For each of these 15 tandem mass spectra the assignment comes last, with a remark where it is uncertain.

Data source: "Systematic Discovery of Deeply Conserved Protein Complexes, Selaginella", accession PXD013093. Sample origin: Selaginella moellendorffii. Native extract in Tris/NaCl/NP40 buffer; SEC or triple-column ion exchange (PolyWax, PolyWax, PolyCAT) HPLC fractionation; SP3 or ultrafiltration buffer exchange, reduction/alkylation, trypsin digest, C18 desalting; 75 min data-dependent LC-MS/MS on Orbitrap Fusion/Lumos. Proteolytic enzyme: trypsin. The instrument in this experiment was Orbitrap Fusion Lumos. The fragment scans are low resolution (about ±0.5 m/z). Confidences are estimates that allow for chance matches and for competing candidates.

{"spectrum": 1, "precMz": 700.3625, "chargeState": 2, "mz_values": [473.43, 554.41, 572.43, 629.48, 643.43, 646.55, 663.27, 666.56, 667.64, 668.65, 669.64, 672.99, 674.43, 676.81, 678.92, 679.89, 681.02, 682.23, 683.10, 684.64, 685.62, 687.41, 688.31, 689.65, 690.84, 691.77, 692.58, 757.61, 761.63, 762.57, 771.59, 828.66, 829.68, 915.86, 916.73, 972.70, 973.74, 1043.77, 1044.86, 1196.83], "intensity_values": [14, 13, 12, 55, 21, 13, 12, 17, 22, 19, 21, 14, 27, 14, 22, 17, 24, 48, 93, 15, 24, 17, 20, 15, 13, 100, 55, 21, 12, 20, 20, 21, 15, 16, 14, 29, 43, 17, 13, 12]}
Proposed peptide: LGAN(deam)AGSAQGPTGLGK
Reliability: 65%
Other possibilities: LGANAGSAQ(deam)GPTGLGK, 15%
Same sequence; the site is what is uncertain.
Peaks accounted for for the leading candidate:
  629.48 y_7
  757.61 y_8
  828.66 y_9
  972.70 y_11
  1043.77 y_12
  643.43 b_8
  771.59 b_9
  1196.83 b_14
  554.41 b_7-H2O
  572.43 b_7 or y_6
  691.77 p-H2O++
  1044.86 y_12 M+1

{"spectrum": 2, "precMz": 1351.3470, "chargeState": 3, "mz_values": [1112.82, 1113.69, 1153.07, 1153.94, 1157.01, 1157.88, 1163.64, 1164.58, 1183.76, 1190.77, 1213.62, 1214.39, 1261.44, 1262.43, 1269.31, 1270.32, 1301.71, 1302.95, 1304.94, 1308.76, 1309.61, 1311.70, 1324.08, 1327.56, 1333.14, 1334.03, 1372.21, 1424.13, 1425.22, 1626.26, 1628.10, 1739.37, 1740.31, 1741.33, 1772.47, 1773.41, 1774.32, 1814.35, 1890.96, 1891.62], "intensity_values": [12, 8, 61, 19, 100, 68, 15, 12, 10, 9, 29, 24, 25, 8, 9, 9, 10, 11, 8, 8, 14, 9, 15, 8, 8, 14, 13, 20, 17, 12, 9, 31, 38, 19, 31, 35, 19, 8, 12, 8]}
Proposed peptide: VIIVPDYNVSVAEILIPGSELSEQISTAGMEASGTSN(deam)MK isolated at M+1
Reliability: 45%
Other possibilities: VIIVPDYNVSVAEILIPGSELSEQ(deam)ISTAGMEASGTSNMK isolated at M+1, 5%
Peaks accounted for for the leading candidate:
  1157.01 y_23++
  1213.62 y_24++
  1814.35 y_35++
  1626.26 b_15
  1739.37 b_16
  1261.44 y_25-H2O++
  1740.31 b_16 M+1

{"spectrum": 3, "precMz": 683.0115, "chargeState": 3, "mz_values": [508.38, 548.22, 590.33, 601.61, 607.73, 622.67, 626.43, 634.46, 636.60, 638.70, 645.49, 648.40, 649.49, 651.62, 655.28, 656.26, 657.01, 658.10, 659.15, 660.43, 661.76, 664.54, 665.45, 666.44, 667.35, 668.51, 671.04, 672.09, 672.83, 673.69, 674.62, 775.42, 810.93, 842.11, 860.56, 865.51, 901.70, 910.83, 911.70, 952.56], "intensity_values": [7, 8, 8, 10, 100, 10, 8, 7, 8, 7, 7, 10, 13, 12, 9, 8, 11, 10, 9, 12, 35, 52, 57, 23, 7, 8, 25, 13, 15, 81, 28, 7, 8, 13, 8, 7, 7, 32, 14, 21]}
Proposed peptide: LIHDDKGTTISNDGATIM(ox)K isolated at M+1
Reliability: 70%
Peaks accounted for:
  508.38 y_4
  865.51 y_8
  952.56 y_9
  634.46 y_12++
  842.11 y_16++
  910.83 y_17++
  607.73 y_17+++
  648.40 b_12++
  775.42 y_15-H2O++

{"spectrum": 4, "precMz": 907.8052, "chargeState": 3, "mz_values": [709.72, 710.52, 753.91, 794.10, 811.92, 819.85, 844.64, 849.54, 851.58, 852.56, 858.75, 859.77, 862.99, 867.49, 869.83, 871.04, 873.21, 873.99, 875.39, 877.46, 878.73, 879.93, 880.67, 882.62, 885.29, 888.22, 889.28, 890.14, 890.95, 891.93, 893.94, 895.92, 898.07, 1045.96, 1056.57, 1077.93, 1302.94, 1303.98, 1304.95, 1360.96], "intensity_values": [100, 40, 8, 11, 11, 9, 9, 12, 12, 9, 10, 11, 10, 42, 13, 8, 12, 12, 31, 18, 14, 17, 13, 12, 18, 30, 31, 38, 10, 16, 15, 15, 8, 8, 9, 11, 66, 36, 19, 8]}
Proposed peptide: no peptide assigned

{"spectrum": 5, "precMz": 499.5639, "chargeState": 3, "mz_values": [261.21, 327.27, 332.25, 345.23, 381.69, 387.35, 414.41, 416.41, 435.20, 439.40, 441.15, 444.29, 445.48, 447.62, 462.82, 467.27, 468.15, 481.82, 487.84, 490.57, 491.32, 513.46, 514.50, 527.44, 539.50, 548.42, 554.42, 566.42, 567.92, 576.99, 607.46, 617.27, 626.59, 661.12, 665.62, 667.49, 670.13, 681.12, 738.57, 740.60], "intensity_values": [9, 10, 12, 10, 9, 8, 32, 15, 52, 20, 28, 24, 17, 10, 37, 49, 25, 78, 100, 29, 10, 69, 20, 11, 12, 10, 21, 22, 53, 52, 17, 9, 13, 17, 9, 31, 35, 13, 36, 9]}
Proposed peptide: ASSVGGGSPW(kyn)YGPDR
Reliability: 85%
Calculated monoisotopic mass: 1495.6692 Da
Peaks accounted for:
  387.35 y_3
  444.29 y_4
  607.46 y_5
  447.62 y_7++
  548.42 y_10++
  576.99 y_11++
  626.59 y_12++
  670.13 y_13++
  345.23 b_4
  527.44 b_11++
  327.27 b_4-H2O
  441.15 b_6-H2O

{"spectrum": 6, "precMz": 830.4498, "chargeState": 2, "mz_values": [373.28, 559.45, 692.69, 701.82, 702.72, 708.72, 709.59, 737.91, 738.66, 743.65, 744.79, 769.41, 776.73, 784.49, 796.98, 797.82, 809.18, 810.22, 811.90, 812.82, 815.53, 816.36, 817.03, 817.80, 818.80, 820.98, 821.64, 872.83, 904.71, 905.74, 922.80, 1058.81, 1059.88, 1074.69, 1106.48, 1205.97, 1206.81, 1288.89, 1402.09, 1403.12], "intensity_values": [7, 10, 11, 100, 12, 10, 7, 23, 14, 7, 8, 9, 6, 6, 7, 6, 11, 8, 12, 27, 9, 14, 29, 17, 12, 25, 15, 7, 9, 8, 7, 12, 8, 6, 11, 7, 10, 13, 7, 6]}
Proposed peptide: GSIPVFWEQIVDLR isolated at M+1
Reliability: 60%
Peaks accounted for:
  743.65 y_6
  1058.81 y_8
  701.82 y_11++
  769.41 b_7-H2O
  820.98 p-H2O++
  1059.88 y_8 M+1

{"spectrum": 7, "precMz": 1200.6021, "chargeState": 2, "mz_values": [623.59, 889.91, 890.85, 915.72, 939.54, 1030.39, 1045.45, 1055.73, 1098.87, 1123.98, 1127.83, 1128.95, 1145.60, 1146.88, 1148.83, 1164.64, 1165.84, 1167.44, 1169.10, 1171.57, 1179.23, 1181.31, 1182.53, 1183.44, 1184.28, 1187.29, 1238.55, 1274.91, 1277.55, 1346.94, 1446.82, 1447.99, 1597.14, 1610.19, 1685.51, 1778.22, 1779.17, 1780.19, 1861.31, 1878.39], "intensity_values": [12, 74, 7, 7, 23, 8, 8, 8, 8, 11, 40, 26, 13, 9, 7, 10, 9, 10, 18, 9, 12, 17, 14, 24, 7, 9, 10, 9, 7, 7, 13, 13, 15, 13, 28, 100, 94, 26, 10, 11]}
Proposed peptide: YGW(kyn)IVPAYTM(ox)APDAQDVTLLR
Reliability: 35%
Peaks accounted for:
  915.72 y_8
  1127.83 y_10
  1446.82 y_13
  1610.19 y_14
  1778.22 y_16
  889.91 y_16++
  623.59 b_5
  1055.73 b_9
  1128.95 y_10 M+1
  1447.99 y_13 M+1
  1779.17 y_16 M+1

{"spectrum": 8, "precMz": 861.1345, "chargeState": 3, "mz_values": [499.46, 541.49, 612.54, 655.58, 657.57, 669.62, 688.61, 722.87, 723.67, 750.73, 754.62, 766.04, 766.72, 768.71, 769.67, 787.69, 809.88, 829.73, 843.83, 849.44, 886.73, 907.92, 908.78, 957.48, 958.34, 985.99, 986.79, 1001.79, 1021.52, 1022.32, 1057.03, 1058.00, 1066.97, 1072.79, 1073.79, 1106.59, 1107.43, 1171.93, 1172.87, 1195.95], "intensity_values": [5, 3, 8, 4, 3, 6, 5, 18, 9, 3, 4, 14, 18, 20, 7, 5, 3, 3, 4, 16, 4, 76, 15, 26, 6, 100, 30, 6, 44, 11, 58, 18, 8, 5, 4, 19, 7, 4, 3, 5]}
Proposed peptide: ISGLVAAGVVPSPFDVADVVTTTTHK
Reliability: 99%
Calculated monoisotopic mass: 2580.3799 Da
Peaks accounted for:
  688.61 y_6
  787.69 y_7
  886.73 y_8
  1001.79 y_9
  1072.79 y_10
  1171.93 y_11
  766.04 y_14++
  809.88 y_15++
  907.92 y_17++
  957.48 y_18++
  985.99 y_19++
  1021.52 y_20++
  1057.03 y_21++
  541.49 b_6
  612.54 b_7
  669.62 b_8
  768.71 b_9
  750.73 b_9-H2O
  1073.79 y_10 M+1
  1172.87 y_11 M+1

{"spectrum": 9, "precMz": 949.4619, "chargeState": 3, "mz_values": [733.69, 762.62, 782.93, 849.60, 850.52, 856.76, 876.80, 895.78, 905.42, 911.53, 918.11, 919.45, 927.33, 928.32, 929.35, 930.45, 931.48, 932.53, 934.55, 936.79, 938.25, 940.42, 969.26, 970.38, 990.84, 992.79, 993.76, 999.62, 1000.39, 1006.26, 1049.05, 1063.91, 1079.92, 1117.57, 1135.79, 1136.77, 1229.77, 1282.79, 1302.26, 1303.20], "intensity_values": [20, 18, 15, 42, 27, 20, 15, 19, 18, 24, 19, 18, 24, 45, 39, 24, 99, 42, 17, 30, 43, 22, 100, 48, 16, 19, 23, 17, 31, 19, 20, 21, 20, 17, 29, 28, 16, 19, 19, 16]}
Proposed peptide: SGVFGQIFRPDNFVFGQTGAGNNW(diox)AK
Reliability: 35%
Peaks accounted for:
  849.60 y_8
  1135.79 y_11
  1282.79 y_12
  928.32 y_17++
  1006.26 y_18++
  1079.92 y_19++
  1302.26 y_23++
  992.79 b_9
  733.69 b_13++
  782.93 b_14++
  856.76 b_15++
  999.62 b_18++
  1063.91 b_20++
  1117.57 y_11-H2O
  990.84 b_18-H2O++
  850.52 y_8 M+1

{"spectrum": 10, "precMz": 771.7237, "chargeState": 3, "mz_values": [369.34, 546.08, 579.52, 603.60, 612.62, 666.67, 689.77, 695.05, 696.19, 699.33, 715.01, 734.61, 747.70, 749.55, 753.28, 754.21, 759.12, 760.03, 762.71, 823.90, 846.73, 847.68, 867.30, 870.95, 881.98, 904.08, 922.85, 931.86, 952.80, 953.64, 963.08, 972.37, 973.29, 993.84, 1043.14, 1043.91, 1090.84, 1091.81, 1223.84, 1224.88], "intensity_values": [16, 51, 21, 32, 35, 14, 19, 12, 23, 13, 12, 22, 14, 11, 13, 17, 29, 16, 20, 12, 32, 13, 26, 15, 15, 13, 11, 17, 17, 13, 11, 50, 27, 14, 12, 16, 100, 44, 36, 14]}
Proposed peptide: VRDFEVQDSFPFPIALSW(diox)K
Reliability: 35%
Peaks accounted for:
  749.55 y_6
  846.73 y_7
  993.84 y_8
  1090.84 y_9
  546.08 y_9++
  972.37 y_16++
  1223.84 b_10
  612.62 b_10++
  734.61 b_12++
  931.86 b_16++
  603.60 b_10-H2O++
  922.85 b_16-H2O++
  847.68 y_7 M+1
  1091.81 y_9 M+1
  1224.88 b_10 M+1

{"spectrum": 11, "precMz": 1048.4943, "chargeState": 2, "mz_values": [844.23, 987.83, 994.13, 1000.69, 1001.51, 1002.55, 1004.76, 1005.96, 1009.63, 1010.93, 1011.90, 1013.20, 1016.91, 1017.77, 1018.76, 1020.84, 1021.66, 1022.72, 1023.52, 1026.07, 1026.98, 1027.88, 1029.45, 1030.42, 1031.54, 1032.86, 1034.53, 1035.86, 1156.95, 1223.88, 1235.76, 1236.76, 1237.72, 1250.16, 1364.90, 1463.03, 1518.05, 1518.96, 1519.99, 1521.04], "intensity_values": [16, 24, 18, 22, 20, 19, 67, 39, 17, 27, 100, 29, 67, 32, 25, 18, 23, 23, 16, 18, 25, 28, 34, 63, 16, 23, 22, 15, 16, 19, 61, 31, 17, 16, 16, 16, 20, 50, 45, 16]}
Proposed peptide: not identified

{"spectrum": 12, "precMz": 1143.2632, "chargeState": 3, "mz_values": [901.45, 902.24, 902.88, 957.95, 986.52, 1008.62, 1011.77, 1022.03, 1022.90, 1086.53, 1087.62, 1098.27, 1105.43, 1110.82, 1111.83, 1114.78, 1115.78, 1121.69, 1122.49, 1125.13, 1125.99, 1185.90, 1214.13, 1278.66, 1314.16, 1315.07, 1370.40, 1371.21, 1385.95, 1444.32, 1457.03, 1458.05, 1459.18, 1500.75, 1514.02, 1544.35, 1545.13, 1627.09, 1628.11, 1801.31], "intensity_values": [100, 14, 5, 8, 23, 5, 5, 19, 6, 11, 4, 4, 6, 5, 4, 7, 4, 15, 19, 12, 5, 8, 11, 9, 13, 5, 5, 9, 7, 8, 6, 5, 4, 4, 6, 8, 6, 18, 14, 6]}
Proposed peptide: DPGASLM(ox)LAELAAEAGLPPGVLN(deam)IVHGTNDVVNR
Reliability: 55%
Other possibilities: DPGASLM(ox)LAELAAEAGLPPGVLNIVHGTNDVVN(deam)R, 15%; DPGASLM(ox)LAELAAEAGLPPGVLNIVHGTN(deam)DVVNR, 15%
Peaks accounted for for the leading candidate:
  1011.77 y_9
  1110.82 y_10
  901.45 y_17++
  1122.49 y_22++
  1371.21 y_27++
  1444.32 y_28++
  1544.35 y_30++
  1114.78 b_11
  1185.90 b_12
  1385.95 b_14
  1457.03 b_15
  1514.02 b_16
  1627.09 b_17
  1111.83 y_10 M+1
  1115.78 b_11 M+1
  1458.05 b_15 M+1
  1628.11 b_17 M+1

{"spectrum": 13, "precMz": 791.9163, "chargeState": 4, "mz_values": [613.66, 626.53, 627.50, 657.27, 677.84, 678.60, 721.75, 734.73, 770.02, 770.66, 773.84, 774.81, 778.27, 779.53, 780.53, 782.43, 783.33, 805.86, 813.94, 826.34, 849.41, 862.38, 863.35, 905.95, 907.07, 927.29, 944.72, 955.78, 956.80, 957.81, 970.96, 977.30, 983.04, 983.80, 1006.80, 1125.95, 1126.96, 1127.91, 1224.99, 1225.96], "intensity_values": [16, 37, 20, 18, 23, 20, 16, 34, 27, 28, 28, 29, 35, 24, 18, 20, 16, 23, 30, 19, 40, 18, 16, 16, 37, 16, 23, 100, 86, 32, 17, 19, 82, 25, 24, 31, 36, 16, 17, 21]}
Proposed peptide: FADLLEHHFDELAALETLDN(deam)GKPLDLVK
Reliability: 75%
Other possibilities: FADLLEHHFDELAALETLDNGKPLDLVK isolated at M+1, 15%
The extra dalton could be deamidation or an isotope peak.
Peaks accounted for for the leading candidate:
  778.27 y_14++
  813.94 y_15++
  849.41 y_16++
  905.95 y_17++
  970.96 y_18++
  907.07 y_24+++
  944.72 y_25+++
  983.04 y_26+++
  677.84 b_11++
  862.38 b_15++
  734.73 y_20+++ or b_12++
  826.34 b_7 or y_22+++
  1006.80 y_27+++ or b_27+++

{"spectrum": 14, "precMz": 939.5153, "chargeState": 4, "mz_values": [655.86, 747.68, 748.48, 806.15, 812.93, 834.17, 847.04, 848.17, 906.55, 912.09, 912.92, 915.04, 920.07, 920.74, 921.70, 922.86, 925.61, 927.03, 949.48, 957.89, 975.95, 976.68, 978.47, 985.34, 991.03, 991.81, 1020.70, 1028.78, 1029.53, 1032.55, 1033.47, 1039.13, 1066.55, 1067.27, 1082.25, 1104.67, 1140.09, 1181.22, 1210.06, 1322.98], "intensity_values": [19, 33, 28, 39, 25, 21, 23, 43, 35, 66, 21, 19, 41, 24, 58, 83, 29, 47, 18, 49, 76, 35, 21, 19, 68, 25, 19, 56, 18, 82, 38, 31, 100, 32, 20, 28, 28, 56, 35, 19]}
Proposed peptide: QSDDIILVIDEVHTLIGAGAAEGAIDAAN(deam)ILKPALAR
Reliability: 70%
Peaks accounted for:
  848.17 y_17++
  912.09 y_19++
  975.95 y_21++
  1032.55 y_22++
  1140.09 y_24++
  806.15 y_25+++
  991.03 y_30+++
  1028.78 y_31+++
  978.47 y_9-H2O
  1066.55 b_21++ or y_32+++

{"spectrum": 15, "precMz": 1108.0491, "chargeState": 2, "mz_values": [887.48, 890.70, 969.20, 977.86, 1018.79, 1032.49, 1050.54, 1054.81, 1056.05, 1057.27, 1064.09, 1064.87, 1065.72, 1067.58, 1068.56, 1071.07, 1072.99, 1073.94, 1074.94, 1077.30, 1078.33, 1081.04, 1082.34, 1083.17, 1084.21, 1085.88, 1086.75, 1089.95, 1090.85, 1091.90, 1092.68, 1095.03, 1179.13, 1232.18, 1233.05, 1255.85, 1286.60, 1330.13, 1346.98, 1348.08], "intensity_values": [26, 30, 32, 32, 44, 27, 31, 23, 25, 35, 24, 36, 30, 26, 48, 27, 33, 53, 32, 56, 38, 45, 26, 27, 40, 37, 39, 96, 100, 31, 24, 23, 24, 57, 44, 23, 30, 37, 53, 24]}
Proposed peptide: FLGHNGEINTLQGNLNWMR isolated at M+1
Reliability: 60%
Peaks accounted for:
  890.70 y_7
  1018.79 y_8
  1346.98 y_11
  977.86 y_17++
  1348.08 y_11 M+1